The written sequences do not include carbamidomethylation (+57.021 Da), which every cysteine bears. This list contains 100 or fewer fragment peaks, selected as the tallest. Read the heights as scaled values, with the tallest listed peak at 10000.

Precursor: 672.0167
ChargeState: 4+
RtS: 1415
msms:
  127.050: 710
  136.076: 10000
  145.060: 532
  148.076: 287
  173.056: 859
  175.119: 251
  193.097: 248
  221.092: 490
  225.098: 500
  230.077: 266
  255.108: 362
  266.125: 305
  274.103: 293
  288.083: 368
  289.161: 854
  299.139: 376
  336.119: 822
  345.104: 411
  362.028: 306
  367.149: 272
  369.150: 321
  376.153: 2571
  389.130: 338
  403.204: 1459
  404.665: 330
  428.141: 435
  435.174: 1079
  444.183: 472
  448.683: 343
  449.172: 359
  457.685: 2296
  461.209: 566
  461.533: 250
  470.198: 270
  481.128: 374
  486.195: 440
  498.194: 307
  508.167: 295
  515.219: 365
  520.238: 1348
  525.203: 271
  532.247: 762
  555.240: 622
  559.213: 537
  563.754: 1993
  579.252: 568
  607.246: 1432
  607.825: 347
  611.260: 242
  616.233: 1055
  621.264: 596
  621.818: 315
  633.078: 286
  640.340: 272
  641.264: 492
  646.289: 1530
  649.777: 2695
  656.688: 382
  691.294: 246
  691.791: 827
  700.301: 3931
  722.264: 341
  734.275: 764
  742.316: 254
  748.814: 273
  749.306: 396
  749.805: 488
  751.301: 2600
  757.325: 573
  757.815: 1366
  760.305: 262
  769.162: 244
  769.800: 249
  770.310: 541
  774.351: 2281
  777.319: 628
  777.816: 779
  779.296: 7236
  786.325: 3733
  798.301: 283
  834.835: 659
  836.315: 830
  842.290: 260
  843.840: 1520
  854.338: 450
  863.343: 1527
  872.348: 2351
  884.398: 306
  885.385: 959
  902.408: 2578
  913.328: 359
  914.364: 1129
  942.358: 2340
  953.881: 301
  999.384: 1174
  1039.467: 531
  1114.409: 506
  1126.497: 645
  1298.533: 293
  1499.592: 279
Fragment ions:
- y1+ +R, 175.119
- y3+ +GG, 289.161
- y4+ +N, 403.204
- y5+ +E, 532.247
- y6+ +N, 646.289
- y7+ +Q, 774.351
- y8+ +Q, 902.408
- y9+ +H, 1039.467
- y9++, 520.238
- y10+ +S, 1126.497
- y10++, 563.754
- y11++ +D, 621.264
- y12++ +G, 649.777
- y13++ +T, 700.301
- y14++ +D, 757.815
- y15++ +G, 786.325
- y16++ +N(deam), 843.840
- y17++ +G, 872.348
- y18++ +Y, 953.881
- b2+ +GD, 173.056
- b3+ +D, 288.083
- b4+ +R, 444.183
- b5+ +D, 559.213
- b6+ +G, 616.233
- b7+ +Y, 779.296
- b8+ +Y, 942.358
- b9+ +G, 999.384
- b10+ +N(deam), 1114.409
- y5-NH3+, 515.219
- y7-NH3+, 757.325
- y8-H2O+, 884.398
- y8-NH3+, 885.385
- y10-NH3++, 555.240
- y12-NH3++, 641.264
- y13-H2O++, 691.294
- y13-NH3++, 691.791
- y14-H2O++, 748.814
- y14-NH3++, 749.306
- y15-H2O++, 777.319
- y15-NH3++, 777.816
- y16-H2O++, 834.835
- y17-H2O++, 863.343
- a2+, 145.060
- a7+, 751.301
- a8+, 914.364
- int(GY-CO), 193.097
- int(GY), 221.092
- int(SH), 225.098
- int(GN(deam)G), 230.077
- int(HQ), 266.125
- int(GDT), 274.103
- int(DGY), 336.119
- int(GN(deam)GD), 345.104
- int(N(deam)GDT), 389.130
- int(QNEN), 486.195
- imm(Y), 136.076
- y14-NH3++ iso1, 749.805
What it could be:
  GDDRDGYYGN(deam)GDTGDSHQQNENGGR (0.99)
Modified residues: deamidation on N10
Intensity explained: 77%

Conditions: Proteins were subjected to digestion with trypsin. Instrument | Orbitrap Fusion.